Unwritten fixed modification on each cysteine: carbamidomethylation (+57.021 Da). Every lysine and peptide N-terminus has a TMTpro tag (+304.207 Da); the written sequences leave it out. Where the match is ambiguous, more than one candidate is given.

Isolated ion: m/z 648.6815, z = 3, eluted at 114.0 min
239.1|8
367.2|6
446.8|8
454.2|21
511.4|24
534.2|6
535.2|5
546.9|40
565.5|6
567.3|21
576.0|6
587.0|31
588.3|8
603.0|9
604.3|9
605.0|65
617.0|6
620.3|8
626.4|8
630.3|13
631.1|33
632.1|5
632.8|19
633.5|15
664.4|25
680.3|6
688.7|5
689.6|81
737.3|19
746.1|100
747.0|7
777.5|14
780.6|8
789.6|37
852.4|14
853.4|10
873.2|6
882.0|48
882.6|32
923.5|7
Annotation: 239.1 y2 +GY, 367.2 y3 +Q, 454.2 y4 +S, 567.3 y5 +L, 680.3 y6 +L, 737.3 y7 +G, 852.4 y8 +D, 923.5 y9 +A, 565.5 b2 +FL, 664.4 b3 +V, 777.5 b4 +L, 511.4 b6^2 +DE, 546.9 b7^2 +A, 632.8 b9^2 +DG, 689.6 b10^2 +L, 746.1 b11^2 +L, 789.6 b12^2 +S, 882.0 b14^2 +QG, 780.6 b12-H2O^2, 873.2 b14-H2O^2
Peptide: FLVLDEADGLLSQGY
Reliability: near certain, 99%
Modifications: only the fixed ones
Precursor error: +0.7 ppm
Explained intensity: 64%
Bonds covered: 12 of 14
From protein: ATP-dependent RNA helicase DDX1 (DDX1, Q92499)
Organism: Homo sapiens
Precursor neutral mass: 1943.023 Da
Order taken from the database: F1-L2, D5-E6

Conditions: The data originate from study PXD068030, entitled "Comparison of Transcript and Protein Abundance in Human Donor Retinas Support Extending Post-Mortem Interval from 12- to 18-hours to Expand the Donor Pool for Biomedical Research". The sample derives from Homo sapiens. Experimental condition: material: retina (macular punch inferior to fovea); mixed in multiplex: post-mortem interval 12 h and 18 h, 7 donors; fraction: high pH fraction 26% acetonitrile. The protease here was trypsin. Run on Orbitrap Eclipse, fragmented with CID. Fragment m/z values are accurate only to about 0.5.